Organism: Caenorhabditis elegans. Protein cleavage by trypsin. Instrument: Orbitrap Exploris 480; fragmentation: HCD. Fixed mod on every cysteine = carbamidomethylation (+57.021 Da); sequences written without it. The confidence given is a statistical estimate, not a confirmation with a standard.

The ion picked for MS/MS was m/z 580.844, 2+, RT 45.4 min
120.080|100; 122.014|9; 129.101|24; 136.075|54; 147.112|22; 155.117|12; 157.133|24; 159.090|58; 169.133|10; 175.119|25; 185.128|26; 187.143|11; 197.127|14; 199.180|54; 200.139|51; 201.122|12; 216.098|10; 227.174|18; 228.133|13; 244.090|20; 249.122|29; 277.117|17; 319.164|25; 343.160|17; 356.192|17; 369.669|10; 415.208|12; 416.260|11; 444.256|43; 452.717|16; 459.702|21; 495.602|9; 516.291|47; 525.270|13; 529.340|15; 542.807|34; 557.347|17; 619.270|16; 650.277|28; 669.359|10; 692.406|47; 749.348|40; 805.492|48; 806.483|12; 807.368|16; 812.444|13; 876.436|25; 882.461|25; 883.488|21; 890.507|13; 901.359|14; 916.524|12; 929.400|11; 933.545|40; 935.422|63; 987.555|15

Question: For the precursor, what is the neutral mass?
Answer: M = (m/z − 1.00728) × 2 = 1159.673 Da.

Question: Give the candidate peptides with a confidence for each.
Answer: NLQLYIIQR
Assignment confidence: near certain
Alternative assignments: nothing close

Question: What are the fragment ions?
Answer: {"136.075": "imm. Y", "200.139": "a2", "805.492": "y6", "692.406": "y5", "933.545": "y7", "175.119": "y1", "356.192": "b3", "529.340": "y4", "228.133": "b2", "916.524": "y7-17", "416.260": "y3"}

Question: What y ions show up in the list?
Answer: y1, y3, y4, y5, y6 and y7.

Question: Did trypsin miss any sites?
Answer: It has none.